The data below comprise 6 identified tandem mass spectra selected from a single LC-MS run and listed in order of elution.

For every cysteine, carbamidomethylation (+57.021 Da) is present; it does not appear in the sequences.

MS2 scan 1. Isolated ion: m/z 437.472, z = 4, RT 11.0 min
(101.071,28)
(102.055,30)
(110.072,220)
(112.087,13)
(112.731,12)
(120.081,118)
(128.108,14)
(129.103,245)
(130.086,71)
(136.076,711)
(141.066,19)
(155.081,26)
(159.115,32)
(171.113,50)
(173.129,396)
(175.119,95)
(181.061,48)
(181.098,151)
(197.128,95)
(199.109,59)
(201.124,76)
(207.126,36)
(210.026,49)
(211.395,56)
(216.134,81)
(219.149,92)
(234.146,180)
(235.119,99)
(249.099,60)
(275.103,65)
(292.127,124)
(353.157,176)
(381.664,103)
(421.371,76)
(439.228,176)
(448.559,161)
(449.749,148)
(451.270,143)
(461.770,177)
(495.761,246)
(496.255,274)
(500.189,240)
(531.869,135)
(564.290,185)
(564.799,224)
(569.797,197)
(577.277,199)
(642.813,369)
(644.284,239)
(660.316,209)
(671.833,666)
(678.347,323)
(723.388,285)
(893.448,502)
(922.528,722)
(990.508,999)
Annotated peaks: Imm-Q 101.071 | Imm-H 110.072 | y1-H2O 129.103 | y1-NH3 130.086 | Imm-Y 136.076 | int(LS-CO) 173.129 | int(LS) 201.124 | int(HP-CO) 207.126 | y2-H2O 216.134 | y2 234.146 | int(HP) 235.119 | b2-NH3 275.103 | b2 292.127 | int(SQH) 353.157 | y9^2+ 495.761 | y10^2+ 564.290 | int(PSKDDT) 644.284 | y6-H2O 660.316 | y12^2+ 671.833 | y8 893.448 | y9 990.508
Possible sequences:
1. YQLSQHPSKDDTISK | 90%

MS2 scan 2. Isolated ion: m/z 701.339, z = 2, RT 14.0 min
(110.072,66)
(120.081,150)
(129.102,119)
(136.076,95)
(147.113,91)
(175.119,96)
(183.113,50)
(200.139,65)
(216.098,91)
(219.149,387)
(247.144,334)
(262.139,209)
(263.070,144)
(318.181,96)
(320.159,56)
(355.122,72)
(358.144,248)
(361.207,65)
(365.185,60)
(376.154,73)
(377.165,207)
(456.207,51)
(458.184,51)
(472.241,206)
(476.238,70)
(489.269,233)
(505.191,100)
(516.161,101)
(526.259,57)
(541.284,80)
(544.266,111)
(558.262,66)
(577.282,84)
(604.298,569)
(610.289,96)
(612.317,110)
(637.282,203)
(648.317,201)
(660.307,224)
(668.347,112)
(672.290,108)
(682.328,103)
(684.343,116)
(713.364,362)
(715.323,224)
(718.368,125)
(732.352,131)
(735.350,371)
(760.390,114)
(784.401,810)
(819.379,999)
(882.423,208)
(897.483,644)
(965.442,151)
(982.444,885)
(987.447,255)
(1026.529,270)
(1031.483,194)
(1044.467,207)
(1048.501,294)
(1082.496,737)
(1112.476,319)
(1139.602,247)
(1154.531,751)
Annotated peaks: Imm-H 110.072 | y1 175.119 | b2 263.070 | b3-H2O 358.144 | b3 376.154 | b4 505.191 | y5 541.284 | y6 612.317 | y7 713.364 | y8 784.401 | y9 897.483 | y10 1026.529 | y11 1139.602
Possible sequences:
1. DM[Oxidation]LEIATASAHAR | 99%

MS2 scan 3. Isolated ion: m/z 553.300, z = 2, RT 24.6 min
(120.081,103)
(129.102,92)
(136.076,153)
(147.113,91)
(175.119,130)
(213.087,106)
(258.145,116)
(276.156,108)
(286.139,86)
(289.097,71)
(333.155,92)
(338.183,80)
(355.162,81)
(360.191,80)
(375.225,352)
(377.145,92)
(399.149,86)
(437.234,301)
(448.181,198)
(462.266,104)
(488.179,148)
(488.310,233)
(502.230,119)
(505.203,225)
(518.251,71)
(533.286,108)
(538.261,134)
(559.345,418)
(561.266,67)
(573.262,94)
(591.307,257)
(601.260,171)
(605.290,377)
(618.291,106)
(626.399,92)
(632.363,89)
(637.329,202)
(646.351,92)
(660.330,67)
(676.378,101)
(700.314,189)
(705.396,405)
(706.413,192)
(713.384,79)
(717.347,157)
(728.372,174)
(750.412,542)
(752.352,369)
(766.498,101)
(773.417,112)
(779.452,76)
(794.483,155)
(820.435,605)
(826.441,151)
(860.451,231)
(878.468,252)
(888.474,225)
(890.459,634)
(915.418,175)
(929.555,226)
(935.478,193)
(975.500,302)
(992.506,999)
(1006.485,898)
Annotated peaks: Imm-F 120.081 | y1-H2O 129.102 | y1 147.113 | a3 258.145 | y2 276.156 | b3 286.139 | int(NFA) 333.155 | y3 375.225 | int(DNF) 377.145 | int(DNFA) 448.181 | y4 488.310 | y5 559.345 | b6-NH3 601.260 | b6 618.291 | y6 706.413 | y8 935.478 | y9 992.506
Possible sequences:
1. LGDNFAIVEK | 99%

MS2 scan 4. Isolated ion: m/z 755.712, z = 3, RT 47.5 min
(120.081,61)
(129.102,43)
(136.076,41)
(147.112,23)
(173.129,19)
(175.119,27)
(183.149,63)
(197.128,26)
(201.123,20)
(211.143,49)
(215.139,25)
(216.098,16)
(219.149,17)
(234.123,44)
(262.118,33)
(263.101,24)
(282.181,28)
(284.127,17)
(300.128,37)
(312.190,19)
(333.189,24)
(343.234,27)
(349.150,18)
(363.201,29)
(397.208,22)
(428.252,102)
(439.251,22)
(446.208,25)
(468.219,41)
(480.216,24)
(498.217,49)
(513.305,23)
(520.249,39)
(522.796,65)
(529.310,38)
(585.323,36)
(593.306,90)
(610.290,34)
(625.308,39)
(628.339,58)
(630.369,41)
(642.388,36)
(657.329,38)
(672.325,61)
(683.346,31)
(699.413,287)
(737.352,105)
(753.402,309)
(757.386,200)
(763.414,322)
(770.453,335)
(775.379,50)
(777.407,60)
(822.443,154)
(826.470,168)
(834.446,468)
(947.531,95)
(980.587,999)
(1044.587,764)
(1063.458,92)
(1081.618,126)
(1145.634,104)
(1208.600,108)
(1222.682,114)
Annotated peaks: y1 175.119 | int(PLA) 282.181 | b3 300.128 | int(LTP) 312.190 | y3 333.189 | b5-H2O 468.219 | y4 480.216 | y10^2+ 522.796 | y5-CH4SO 529.310 | y5 593.306 | y6-CH4SO 642.388 | y7-CH4SO 699.413 | y7 763.414 | y8-CH4SO 770.453 | y8 834.446 | y9 947.531 | y10-CH4SO 980.587 | y10 1044.587 | y11 1145.634
Possible sequences:
1. NGQSVDTTM[Oxidation]GLTPLAGLIM[Oxidation]GTR | 90%

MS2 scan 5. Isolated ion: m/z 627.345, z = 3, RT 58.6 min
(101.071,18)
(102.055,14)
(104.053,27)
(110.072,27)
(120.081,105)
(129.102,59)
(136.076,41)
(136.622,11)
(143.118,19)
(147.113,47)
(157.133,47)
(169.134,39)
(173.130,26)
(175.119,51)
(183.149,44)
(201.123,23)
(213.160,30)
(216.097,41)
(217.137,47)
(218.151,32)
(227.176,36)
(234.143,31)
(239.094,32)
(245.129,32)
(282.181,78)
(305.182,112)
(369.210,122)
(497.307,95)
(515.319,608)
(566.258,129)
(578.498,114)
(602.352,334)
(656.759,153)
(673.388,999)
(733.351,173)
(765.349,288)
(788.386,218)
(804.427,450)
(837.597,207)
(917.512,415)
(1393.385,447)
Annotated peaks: Imm-Q 101.071 | Imm-M 104.053 | y1-H2O 129.102 | Imm-Y 136.076 | y1 147.113 | y4-NH3^2+ 201.123 | int(SQ) 216.097 | int(LL) 227.176 | y2 234.143 | int(PLA) 282.181 | y3 305.182 | int(ASPL) 369.210 | y5-H2O 497.307 | y5 515.319 | y6 602.352 | y7 673.388 | y8 804.427 | y9 917.512
Possible sequences:
1. VSSQYLTALLMASPLASK | 90%

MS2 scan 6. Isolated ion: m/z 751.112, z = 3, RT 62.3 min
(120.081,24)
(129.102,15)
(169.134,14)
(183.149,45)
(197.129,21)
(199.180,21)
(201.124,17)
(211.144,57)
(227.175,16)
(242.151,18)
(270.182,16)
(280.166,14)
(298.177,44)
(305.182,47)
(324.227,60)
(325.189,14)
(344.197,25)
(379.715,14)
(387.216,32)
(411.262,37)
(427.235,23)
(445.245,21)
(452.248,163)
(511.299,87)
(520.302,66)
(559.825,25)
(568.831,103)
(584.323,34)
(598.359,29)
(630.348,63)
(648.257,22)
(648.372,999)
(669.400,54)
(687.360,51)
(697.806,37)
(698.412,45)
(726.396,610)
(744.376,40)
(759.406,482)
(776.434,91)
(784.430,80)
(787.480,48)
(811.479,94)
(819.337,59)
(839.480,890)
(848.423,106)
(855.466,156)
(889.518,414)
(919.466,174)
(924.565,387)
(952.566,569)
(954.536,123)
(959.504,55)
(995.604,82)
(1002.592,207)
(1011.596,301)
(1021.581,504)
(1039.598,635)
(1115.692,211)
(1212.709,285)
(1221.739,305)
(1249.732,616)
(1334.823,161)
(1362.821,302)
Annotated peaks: Imm-F 120.081 | y1-H2O 129.102 | int(PV-CO) 169.134 | int(PL-CO) 183.149 | int(PV) 197.129 | int(LI-CO) 199.180 | int(IS) 201.124 | int(PL) 211.144 | int(LI) 227.175 | int(IQ) 242.151 | int(ISP-H2O) 280.166 | int(ISP) 298.177 | y3 305.182 | int(PLL) 324.227 | int(QPV) 325.189 | int(PVF) 344.197 | y7-H2O^2+ 379.715 | b3 387.216 | int(LISP) 411.262 | int(PVFT) 445.245 | y4 452.248 | b9-H2O^2+ 511.299 | b9^2+ 520.302 | b10-H2O^2+ 559.825 | b10^2+ 568.831 | y11-NH3^2+ 598.359 | y6 648.372 | y13-NH3^2+ 698.412 | b6 726.396 | y7-NH3 759.406 | y7 776.434 | b7 839.480 | y8 889.518 | a8 924.565 | b8 952.566 | y9 1002.592 | a9 1011.596 | b9-H2O 1021.581 | b9 1039.598 | y10 1115.692 | a11 1221.739 | b11 1249.732 | a12 1334.823 | b12 1362.821
Possible sequences:
1. VMRPLELISPLLIQPVFTGK | 99%

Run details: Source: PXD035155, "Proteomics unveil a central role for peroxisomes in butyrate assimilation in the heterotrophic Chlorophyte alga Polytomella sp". The material is from Polytomella sp. SAG 198.80. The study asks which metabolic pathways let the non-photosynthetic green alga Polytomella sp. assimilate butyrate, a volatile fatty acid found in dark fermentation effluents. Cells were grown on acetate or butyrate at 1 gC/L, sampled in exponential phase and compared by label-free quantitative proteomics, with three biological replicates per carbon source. Experimental condition: strain: SAG 198.80; material: cells; medium: HBP medium with butyrate (1 gC/L); time: exponential growth phase. Enzymatic digestion was performed using trypsin. MS instrument: Q Exactive HF.